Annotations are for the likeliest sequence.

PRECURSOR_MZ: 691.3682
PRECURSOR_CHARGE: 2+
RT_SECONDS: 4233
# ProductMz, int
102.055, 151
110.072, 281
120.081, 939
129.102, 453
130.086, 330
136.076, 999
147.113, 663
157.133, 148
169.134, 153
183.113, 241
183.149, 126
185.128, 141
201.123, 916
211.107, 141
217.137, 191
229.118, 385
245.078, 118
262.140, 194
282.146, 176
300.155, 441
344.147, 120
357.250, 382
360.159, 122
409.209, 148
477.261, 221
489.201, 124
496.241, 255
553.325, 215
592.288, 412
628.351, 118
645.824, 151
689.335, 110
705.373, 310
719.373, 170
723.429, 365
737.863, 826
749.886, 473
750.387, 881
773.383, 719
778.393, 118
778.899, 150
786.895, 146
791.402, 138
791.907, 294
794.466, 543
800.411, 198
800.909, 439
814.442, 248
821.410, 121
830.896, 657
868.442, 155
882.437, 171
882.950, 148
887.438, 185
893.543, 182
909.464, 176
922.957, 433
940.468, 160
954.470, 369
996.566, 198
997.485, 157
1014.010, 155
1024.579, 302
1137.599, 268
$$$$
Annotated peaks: y5 at 553.325 | y7 at 723.429 | y8 at 794.466 | y9 at 893.543 | y11 at 1137.599 | b3 at 360.159 | b4 at 489.201 | a2 at 217.137 | imm(E) at 102.055 | imm(H) at 110.072
Candidate peptides:
* LMDEVAGIVAARH (85%)
Mods: none; Intensity explained: 13%; Bond coverage: 6 of 12; Source protein: Cytosolic acyl coenzyme A thioester hydrolase (Acot7, Q91V12); Location: 254-266; Organism: Mus musculus; Observed mass: 1380.722 Da; Residues the ladder does not order: L1-M2, G7-I8, V9-H13

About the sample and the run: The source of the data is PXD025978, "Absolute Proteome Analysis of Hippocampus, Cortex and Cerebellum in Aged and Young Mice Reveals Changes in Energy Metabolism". The origin of the sample is Mus musculus. Conditions of this sample: strain: C57BL/10J; extract: SDS lysate, MED FASP LysC and trypsin digest. The enzyme used for digestion was trypsin. Note that the data were acquired on Q Exactive HF with HCD fragmentation.